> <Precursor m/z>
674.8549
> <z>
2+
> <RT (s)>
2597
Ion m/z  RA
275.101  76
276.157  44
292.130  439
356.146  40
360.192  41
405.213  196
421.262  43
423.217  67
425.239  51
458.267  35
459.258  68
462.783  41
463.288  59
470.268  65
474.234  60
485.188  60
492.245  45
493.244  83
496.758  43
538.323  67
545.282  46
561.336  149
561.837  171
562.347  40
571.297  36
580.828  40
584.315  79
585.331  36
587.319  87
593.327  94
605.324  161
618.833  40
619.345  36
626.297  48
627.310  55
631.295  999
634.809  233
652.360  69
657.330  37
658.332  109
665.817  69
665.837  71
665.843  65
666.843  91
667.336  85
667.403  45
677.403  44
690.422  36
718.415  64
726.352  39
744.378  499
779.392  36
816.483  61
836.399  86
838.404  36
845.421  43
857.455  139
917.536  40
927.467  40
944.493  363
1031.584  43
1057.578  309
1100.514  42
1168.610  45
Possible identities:
  YQISLLPEEEK: 0.99
Modifications: none; Chemical formula: C61H97N13O21; Precursor error: +2.3 ppm; Intensity explained: 54%; Bond coverage: 7 of 10; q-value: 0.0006; Observed mass: 1347.695 Da
What each peak is: 276.157 (y_2) | 631.295 (y_5) | 744.378 (y_6) | 857.455 (y_7) | 1057.578 (y_9) | 593.327 (y_10 2+) | 292.130 (b_2) | 405.213 (b_3) | 492.245 (b_4) | 605.324 (b_5) | 718.415 (b_6) | 1168.610 (y_10-NH3) | 584.315 (y_10-H2O 2+) | 275.101 (b_2-NH3) | 474.234 (b_4-H2O) | 587.319 (b_5-H2O) | 690.422 (a_6) | 665.843 (precursor-H2O 2+) | 356.146 (PEE internal) | 485.188 (PEEE internal)

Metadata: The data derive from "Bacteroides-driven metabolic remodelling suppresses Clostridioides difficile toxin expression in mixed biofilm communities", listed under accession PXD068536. The sample analysed here came from Phocaeicola dorei CL02T00C15. Experimental condition: strain: CL02T00C15; medium: SAB+ broth. Protein cleavage by trypsin. MS/MS acquired on timsTOF Pro.